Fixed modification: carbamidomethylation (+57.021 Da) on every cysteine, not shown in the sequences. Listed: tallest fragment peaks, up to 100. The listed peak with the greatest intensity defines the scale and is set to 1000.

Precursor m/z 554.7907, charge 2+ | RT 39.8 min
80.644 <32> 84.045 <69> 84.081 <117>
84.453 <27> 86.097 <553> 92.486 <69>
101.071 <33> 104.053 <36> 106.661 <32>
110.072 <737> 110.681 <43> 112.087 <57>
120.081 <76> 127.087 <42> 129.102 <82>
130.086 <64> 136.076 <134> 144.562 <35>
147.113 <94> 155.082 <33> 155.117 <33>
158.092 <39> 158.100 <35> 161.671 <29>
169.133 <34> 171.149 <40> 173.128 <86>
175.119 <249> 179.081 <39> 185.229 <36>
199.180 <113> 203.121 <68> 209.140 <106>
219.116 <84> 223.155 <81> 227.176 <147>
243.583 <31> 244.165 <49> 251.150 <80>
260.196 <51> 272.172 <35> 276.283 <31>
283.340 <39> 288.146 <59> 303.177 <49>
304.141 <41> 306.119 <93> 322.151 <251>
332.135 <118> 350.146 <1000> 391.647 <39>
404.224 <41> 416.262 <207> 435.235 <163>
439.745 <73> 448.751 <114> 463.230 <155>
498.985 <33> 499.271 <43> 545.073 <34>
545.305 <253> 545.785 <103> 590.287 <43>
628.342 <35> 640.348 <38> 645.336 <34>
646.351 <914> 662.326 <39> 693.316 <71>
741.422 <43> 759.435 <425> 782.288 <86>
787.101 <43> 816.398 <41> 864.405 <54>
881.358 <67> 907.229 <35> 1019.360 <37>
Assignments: 175.12: y(1) +R, 303.18: y(2) +Q, 416.26: y(3) +L, 545.31: y(4) +E, 646.35: y(5) +T, 759.44: y(6) +L, 448.75: y(7)++ +H, 499.27: y(8)++ +T, 350.15: b(3) +[Gln->pyro-Glu]-QTH, 463.23: b(4) +L, 693.32: b(6) +TE, 158.09: y(1)-NH3, 628.34: y(5)-H2O, 741.42: y(6)-H2O, 439.75: y(7)-H2O++, 332.14: b(3)-H2O, 84.05: a(1), 322.15: a(3), 435.24: a(4), 545.79: precursor-H2O++, 223.16: int. HL-CO, 251.15: int. HL, 86.10: L/I immonium, 101.07: Q immonium, 110.07: H immonium, 112.09: R-NH3 immonium
Call: [Gln->pyro-Glu]-QTHLTELQR [99%]
PTMs: cyclisation to pyroglutamate on the N-terminus | Calculated monoisotopic mass: 1107.5673 Da | Share of listed intensity explained: 67% | Bond coverage: 8 of 8 | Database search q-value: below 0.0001 | Protein's organism: Dicentrarchus labrax

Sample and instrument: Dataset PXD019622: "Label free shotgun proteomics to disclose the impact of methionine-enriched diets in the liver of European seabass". Sample from Dicentrarchus labrax. The sample: material: liver; time: 85 days of feeding. Protease: trypsin. The data come from Q Exactive.